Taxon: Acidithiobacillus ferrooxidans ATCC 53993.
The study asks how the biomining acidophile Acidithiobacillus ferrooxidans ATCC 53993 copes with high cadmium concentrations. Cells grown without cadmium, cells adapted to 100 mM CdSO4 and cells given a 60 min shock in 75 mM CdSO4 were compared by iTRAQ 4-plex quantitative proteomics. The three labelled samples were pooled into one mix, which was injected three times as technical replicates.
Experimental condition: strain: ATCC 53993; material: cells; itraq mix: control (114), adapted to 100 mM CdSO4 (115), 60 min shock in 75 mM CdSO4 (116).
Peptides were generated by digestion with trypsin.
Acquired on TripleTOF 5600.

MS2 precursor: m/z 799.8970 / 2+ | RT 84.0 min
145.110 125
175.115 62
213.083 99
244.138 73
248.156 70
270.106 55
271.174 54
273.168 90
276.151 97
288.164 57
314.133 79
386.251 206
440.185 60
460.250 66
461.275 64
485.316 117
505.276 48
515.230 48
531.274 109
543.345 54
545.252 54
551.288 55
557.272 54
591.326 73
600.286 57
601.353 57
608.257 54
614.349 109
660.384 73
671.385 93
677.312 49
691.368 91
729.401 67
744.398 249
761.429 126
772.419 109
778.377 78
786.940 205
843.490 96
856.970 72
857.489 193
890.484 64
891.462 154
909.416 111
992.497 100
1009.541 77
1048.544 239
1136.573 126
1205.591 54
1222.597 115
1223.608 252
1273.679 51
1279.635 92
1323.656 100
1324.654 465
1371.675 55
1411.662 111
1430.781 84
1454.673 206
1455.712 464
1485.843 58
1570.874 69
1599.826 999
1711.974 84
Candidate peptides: {"(itraq4)-MTSSGTEAVMTAIR": 0.99}
Formula: C62[13C]3H115N18[15N]O23S2 | Calculated mass: 1597.7926 Da | Precursor error: -8.2 ppm | Cleavages seen: 7 of 13 | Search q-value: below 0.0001 | Source protein: Glutamate-1-semialdehyde 2,1-aminomutase (hemL, B5ERN9) | Residues: 112-125 | Taxon: Acidithiobacillus ferrooxidans | Observed mass: 1597.779 Da | Order not fixed by the main ion series: G5-T6, M10-R14
Annotation: 145.11 is whole tag | 248.16 is a1 | 271.17 is y2-NH3 | 276.15 is b1 | 591.33 is y5 | 744.40 is y7-NH3 | 761.43 is y7 | 890.48 is y8 | 909.42 is b8 | 1048.54 is y10 | 1205.59 is y12-NH3 | 1222.60 is y12 | 1323.66 is y13